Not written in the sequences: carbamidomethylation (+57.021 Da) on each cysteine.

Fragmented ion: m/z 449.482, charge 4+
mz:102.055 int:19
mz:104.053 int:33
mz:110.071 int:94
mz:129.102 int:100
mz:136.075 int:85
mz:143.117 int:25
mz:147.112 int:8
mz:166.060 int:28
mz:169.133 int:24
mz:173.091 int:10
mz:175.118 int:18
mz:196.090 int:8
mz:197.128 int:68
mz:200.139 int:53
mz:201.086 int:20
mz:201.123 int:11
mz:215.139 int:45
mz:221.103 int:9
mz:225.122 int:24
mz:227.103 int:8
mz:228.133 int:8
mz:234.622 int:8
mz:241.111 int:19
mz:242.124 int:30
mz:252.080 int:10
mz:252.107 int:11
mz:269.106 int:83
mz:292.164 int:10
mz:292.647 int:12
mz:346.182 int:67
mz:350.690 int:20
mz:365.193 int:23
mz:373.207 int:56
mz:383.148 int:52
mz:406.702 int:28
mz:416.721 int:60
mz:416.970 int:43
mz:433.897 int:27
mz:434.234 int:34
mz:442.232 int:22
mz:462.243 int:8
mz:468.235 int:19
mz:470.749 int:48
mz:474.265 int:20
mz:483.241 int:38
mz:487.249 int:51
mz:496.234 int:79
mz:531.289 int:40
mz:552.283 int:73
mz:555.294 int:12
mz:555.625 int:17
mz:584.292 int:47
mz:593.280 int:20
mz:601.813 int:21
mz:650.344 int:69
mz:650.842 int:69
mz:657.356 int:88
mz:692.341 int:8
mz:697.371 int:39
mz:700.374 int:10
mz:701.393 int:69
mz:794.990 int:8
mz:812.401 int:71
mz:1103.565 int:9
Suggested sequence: MHNIPVYKDITHGNR
Match confidence: 0.99
Also possible: none found
PTMs: none | Chemical formula: C78H123N25O22S | Backbone bonds with an ion: 13 of 14 | Observed mass: 1793.899 Da
Assignments: imm(M) 104.053, imm(H) 110.071, imm(Y) 136.075, PV-CO internal 169.133, y1 175.118, PV internal 197.128, NI-CO internal 200.139, IT internal 215.139, NI internal 228.133, a2 241.111, y4 2+ 242.124, HN internal 252.107, b2 269.106, YK internal 292.164, y5 2+ 292.647, y3 346.182, HNI internal 365.193, b3 383.148, y7 2+ 406.702, y14 4+ 416.721, y14 4+ M+1 416.970, y11 3+ 433.897, y11 3+ M+1 434.234, HNIP internal 462.243, a4 468.235, y8 2+ 470.749, y4 483.241, b4 496.234, y9 2+ 552.283, y14 3+ 555.294, y14 3+ M+1 555.625, y5 584.292, b5 593.280, y10 2+ 601.813, y11 2+ 650.344, y11 2+ M+1 650.842, y6 697.371, y7 812.401, y9 1103.565

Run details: Sample source (organism): Homo sapiens. The sample: extract: whole proteome; method: triplex SILAC (light/medium/heavy), basic reversed-phase fractionation, Q Exactive; silac mix: light lenalidomide 1 uM, medium lenalidomide 10 uM, heavy DMSO; fraction: 09. The proteins underwent trypsin digestion. Fragmentation method: HCD.